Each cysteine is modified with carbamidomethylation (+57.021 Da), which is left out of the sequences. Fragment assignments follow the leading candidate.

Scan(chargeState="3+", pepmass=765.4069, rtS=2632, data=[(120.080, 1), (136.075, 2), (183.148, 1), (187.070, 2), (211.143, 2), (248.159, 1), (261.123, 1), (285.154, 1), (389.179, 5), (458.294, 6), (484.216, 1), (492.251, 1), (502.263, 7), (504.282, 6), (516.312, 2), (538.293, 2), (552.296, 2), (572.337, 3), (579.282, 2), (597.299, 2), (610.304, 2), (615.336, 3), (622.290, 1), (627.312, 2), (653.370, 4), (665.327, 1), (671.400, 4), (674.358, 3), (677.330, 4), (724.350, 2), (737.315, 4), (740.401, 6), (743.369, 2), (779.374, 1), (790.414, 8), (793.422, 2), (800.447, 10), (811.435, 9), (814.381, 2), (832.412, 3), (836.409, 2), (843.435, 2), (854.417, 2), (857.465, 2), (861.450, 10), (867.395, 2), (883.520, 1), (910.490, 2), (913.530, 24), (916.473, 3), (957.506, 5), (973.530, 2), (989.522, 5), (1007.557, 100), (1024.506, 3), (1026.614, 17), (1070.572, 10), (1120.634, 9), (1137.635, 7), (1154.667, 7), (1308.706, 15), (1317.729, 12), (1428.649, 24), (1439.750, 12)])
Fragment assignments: {"1007.557": "y10", "1308.706": "y13", "1439.750": "y14", "1120.634": "y11", "811.435": "y8", "740.401": "y7", "504.282": "y10²⁺", "653.370": "y6", "516.312": "y5", "724.350": "b8-H2O", "793.422": "y8-H2O", "187.070": "b2", "211.143": "internal-IP", "492.251": "internal-PVASH", "285.154": "internal-VGQ", "183.148": "internal-IP-CO"}
First choice: GEVGQALSLMSTIPVASHGQLAK
ID confidence: fairly high
Chemical formula: C99H168N28O32S | Share of listed intensity explained: 44% | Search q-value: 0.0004 | From protein: RNA polymerase II-associated protein 3 (PPAR00522_LOCUS19014, A0A7S0VJ50) | Residues: 102-124 | Order not shown by the fragments: G1-E2, V3-L9, S11-T12, P14-V15, G19-K23

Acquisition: The sample was obtained from Polytomella sp. SAG 198.80. Sample details: strain: SAG 198.80; material: cells; medium: HAP medium with acetate (1 gC/L); time: exponential growth phase. The proteins had been digested by trypsin. Spectra were acquired on Q Exactive HF.